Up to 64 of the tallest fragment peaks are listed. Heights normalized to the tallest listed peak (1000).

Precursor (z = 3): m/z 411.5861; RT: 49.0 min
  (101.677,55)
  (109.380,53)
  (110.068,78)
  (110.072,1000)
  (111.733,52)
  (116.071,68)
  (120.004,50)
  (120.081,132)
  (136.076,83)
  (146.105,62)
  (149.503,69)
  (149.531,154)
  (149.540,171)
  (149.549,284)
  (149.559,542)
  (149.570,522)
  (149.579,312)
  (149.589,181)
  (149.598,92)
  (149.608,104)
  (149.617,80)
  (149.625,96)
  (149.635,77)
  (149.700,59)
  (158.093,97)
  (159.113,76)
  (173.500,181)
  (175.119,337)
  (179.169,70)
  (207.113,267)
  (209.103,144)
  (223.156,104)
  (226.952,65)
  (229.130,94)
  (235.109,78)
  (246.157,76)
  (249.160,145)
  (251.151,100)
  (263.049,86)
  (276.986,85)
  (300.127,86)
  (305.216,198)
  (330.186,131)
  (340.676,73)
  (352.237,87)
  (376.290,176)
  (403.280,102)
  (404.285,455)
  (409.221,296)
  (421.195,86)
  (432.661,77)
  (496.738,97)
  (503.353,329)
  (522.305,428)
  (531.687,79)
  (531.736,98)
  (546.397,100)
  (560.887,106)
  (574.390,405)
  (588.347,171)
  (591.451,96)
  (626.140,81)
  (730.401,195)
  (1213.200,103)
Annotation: y1 at 175.119, y2 at 246.157, y3 at 409.221, y4 at 522.305, y5^2+ at 330.186, y6 at 730.401, b1 at 404.285, b2 at 503.353, b3 at 574.390, y1-17 at 158.093, y2-17 at 229.130, a1 at 376.290, a3 at 546.397, internal YA-28 at 207.113, internal AH at 209.103, internal HL-28 at 223.156, internal YA at 235.109, internal HL at 251.151, H immonium at 110.072, Y immonium at 136.076, cleaved tag at 305.216
Match: (+304.21)-VVAHLYAR
Chance of being right: 99%
Next best: -
Molecular formula: C51[13C]7H94N14[15N]2O13; Theoretical neutral mass: 1231.7362 Da; Mass error: +0.2 ppm; Matched intensity: 49%; Backbone bonds with an ion: 7 of 7; Neutral mass: 1231.736 Da; Stretches of unproven order: none

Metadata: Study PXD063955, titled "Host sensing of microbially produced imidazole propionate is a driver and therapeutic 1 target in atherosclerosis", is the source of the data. Sampled organism(s): Mus musculus. Proteins were cut into peptides with trypsin. The instrument in this experiment was Orbitrap Fusion; ions were fragmented by HCD.